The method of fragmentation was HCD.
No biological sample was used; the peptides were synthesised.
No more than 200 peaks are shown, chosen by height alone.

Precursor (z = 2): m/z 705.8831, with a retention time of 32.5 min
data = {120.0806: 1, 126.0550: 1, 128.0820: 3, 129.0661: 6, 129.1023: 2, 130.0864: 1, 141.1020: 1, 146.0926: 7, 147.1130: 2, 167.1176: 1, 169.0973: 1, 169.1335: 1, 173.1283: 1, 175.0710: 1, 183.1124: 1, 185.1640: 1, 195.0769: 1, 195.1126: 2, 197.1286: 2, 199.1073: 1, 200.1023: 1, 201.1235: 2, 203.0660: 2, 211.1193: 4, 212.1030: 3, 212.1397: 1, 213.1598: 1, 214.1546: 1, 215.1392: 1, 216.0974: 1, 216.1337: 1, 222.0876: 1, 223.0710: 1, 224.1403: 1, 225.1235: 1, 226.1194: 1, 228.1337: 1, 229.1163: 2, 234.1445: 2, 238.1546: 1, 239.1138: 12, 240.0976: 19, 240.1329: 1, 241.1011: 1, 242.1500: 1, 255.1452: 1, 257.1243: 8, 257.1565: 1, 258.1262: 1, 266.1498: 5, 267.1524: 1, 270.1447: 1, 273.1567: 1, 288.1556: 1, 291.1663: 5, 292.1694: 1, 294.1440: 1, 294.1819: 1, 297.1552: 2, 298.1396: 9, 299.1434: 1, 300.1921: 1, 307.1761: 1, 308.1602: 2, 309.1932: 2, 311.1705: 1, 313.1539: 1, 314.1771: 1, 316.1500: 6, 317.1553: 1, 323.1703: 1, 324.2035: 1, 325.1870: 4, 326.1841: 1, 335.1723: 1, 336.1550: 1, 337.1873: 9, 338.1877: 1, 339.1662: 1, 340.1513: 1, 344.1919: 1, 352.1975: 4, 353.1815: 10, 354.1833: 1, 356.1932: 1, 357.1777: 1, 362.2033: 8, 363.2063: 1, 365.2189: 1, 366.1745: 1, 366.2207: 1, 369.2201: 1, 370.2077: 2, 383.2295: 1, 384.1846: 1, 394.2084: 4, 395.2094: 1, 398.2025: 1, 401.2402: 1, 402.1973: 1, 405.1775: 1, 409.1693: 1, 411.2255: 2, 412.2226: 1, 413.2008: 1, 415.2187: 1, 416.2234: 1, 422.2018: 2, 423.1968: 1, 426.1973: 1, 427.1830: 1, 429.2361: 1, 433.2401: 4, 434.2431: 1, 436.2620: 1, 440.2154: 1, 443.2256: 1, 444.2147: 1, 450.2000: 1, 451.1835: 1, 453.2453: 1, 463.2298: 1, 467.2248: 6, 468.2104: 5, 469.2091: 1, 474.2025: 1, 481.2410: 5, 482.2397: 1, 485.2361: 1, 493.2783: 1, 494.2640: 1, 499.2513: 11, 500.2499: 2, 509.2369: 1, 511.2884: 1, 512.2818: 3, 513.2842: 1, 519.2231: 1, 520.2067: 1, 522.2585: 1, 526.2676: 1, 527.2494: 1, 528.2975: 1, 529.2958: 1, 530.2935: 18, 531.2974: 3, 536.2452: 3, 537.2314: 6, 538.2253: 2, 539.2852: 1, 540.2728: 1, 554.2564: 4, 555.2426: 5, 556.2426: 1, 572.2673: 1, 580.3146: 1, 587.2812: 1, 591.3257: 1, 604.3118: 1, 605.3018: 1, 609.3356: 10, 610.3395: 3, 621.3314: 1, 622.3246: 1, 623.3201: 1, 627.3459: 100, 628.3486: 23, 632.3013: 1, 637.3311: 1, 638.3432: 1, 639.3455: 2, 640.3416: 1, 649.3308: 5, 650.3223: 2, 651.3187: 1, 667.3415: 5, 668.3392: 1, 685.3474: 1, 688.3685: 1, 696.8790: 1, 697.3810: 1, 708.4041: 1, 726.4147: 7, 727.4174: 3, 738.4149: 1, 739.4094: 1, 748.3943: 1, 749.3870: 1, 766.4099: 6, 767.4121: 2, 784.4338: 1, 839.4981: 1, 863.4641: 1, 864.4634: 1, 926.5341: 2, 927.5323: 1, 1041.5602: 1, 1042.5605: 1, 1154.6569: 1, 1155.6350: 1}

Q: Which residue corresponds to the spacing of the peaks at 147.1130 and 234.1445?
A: Peak-to-peak difference 87.0315; matches serine (S), residue mass 87.0320.

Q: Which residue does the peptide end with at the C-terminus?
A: The residue is lysine (K).

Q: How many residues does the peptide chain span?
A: 14 amino acid residues.

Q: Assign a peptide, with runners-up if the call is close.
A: {"QQLDSLVPPAAGSK": "99%"}

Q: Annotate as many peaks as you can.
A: y1 147.1130, y2 234.1445, y3 291.1663, y4 362.2033, y5 433.2401, y6 530.2935, y7 627.3459, y7²⁺ 314.1771, y8 726.4147, y9 839.4981, y10 926.5341, y11 1041.5602, b2 257.1243, b3 370.2077, b4 485.2361, b5 572.2673, b6 685.3474, y1-H2O 129.1023, y1-NH3 130.0864, y2-H2O 216.1337, y3-H2O 273.1567, y4-H2O 344.1919, y6-H2O 512.2818, y7-H2O 609.3356, y8-H2O 708.4041, b2-H2O 239.1138, b2-NH3 240.0976, b3-H2O 352.1975, b3-NH3 353.1815, b4-H2O 467.2248, b4-NH3 468.2104, b5-H2O 554.2564, b5-NH3 555.2426, b6-H2O 667.3415, b7-H2O 766.4099, b8-H2O 863.4641, parent-H2O²⁺ 696.8790, internal-AG 129.0661, internal-PA-CO 141.1020, internal-PP-CO 167.1176, internal-PA 169.0973, internal-VP-CO 169.1335, internal-SL-CO 173.1283, internal-DS-CO 175.0710, internal-SL-H2O 183.1124, internal-LV-CO 185.1640, internal-PP 195.1126, internal-VP 197.1286, internal-AAG 200.1023, internal-SL 201.1235, internal-DS 203.0660, internal-LV 213.1598, internal-QL-CO 214.1546, internal-AGS 216.0974, internal-LD 229.1163, internal-PAA 240.1329, internal-QL 242.1500, internal-PPA 266.1498, internal-VPP 294.1819, internal-PAAG 297.1552, internal-LDS-H2O 298.1396, internal-SLV 300.1921, internal-LDS 316.1500, internal-PPAA 337.1873, internal-QLD 357.1777, internal-VPPA 365.2189, internal-PAAGS 384.1846, internal-PPAAG 394.2084, internal-DSLV 415.2187, internal-LDSL 429.2361, internal-PPAAGS 481.2410, b2-NH3+i 241.1011, b2+i 258.1262, internal-PPA+i 267.1524, y3+i 292.1694, internal-LDS-H2O+i 299.1434, internal-LDS+i 317.1553, internal-PPAA+i 338.1877, b3-NH3+i 354.1833, y4+i 363.2063, internal-PPAAG+i 395.2094, internal-DSLV+i 416.2234, y5+i 434.2431, b4-NH3+i 469.2091, internal-PPAAGS+i 482.2397, y6-H2O+i 513.2842, y6+i 531.2974, b5-NH3+i 556.2426, y7-H2O+i 610.3395, y7+i 628.3486, b6-H2O+i 668.3392, parent-H2O²⁺+i 697.3810, y8+i 727.4174, b7-H2O+i 767.4121, b8-H2O+i 864.4634, y10+i 927.5323, y11+i 1042.5605

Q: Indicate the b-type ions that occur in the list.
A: b2, b3, b4, b5 and b6.

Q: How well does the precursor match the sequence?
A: The expected m/z is 705.8830, making the error +0.1 ppm.

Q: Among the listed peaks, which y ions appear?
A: y1, y2, y3, y4, y5, y6, y7, y8, y9, y10 and y11.

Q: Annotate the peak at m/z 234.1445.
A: m/z: 234.1445 | Ion: y2 | Description: the last 2 residues (SK), charge 1+